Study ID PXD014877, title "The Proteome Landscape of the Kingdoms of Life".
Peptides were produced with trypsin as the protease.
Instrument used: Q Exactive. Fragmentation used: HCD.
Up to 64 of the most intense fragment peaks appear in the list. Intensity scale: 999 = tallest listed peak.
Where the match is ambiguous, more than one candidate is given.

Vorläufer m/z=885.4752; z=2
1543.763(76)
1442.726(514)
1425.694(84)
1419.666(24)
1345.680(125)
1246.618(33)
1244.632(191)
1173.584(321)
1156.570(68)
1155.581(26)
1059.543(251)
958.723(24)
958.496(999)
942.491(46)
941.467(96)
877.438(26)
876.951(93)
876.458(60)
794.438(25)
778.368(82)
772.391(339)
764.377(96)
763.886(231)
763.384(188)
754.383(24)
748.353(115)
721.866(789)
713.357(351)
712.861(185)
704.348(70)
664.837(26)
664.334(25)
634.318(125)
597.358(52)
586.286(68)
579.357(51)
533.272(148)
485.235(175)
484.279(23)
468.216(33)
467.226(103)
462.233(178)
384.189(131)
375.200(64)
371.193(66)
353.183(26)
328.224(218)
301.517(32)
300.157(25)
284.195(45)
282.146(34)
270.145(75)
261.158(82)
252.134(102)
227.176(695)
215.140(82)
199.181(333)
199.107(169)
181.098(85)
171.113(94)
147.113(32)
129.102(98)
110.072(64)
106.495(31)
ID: ILTPTANTPLNTASNNK
Probability: 99%
Theoretical neutral mass: 1768.9319 Da; Intensity explained: 91%; Cleavages seen: 14 of 16; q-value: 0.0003; Source protein: Zinc finger RNA-binding protein (ZFR2, A0A8V0YRY6); Location: 462-478; Species: Gallus gallus; Precursor neutral mass: 1768.936 Da; Residues the ladder does not order: P9-L10
Matched peaks:
y1-H2O	129.102
y1	147.113
int TP-CO	171.113
int TP-H2O	181.098
int TP	199.107
a2	199.181
int LT	215.140
b2	227.176
int PTA-H2O	252.134
y2	261.158
int PTA	270.145
int TPT-H2O	282.146
int TPT	300.157
b3	328.224
int TPTA	371.193
y3	375.200
int PTAN	384.189
y4	462.233
int PTANT	485.235
y5	533.272
b6-H2O	579.357
b6	597.358
y6	634.318
y13-H2O²⁺	664.334
y13-NH3²⁺	664.837
y14-H2O²⁺	712.861
y14-NH3²⁺	713.357
y14²⁺	721.866
y7	748.353
y15-H2O²⁺	763.384
y15-NH3²⁺	763.886
y15²⁺	772.391
b8-H2O	794.438
p-H2O²⁺	876.458
p-NH3²⁺	876.951
y9-NH3	941.467
y9	958.496
y10	1059.543
y11-H2O	1155.581
y11-NH3	1156.570
y11	1173.584
y12	1244.632
y13	1345.680
y14-NH3	1425.694
y14	1442.726
y15	1543.763